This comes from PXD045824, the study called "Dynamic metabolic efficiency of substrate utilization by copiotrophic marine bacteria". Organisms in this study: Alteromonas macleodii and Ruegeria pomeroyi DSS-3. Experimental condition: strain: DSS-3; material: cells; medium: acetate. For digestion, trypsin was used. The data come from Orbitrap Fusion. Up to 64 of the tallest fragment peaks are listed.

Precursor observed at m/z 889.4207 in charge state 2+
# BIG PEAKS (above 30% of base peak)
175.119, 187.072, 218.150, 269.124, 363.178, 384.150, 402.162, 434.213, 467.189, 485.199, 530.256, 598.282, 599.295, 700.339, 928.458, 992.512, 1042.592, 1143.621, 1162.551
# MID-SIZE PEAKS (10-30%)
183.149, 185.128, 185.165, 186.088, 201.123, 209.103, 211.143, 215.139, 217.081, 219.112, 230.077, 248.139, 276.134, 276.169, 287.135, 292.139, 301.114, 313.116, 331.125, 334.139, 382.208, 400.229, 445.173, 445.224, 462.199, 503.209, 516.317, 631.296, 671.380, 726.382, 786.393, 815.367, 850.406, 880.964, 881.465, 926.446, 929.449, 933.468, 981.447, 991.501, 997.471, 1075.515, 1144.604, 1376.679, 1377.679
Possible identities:
- TDGGATLSFLDTPGHAAF	near certain
Mods: none
Precursor mass error: -2.8 ppm
From protein: Translation initiation factor IF-2 (infB, Q5LWL4)
Location: 378-395
Cleavage: one end was not made by the enzyme
Assignments: {"int. GGA": 186.088, "b2": 217.081, "y2-H2O": 219.112, "int. DGG": 230.077, "int. GGAT": 287.135, "int. PGH": 292.139, "int. DGGA": 301.114, "b4-H2O": 313.116, "b4": 331.125, "int. PGHA": 363.178, "b5-H2O": 384.150, "b5": 402.162, "int. PGHAA": 434.213, "y4": 445.224, "b6-H2O": 485.199, "b6": 503.209, "b7-H2O": 598.282, "y6": 599.295, "y7": 700.339, "y8": 815.367, "b9": 850.406, "y9": 928.458, "y10": 1075.515, "y11": 1162.551, "y13": 1376.679, "y13 isotope": 1377.679}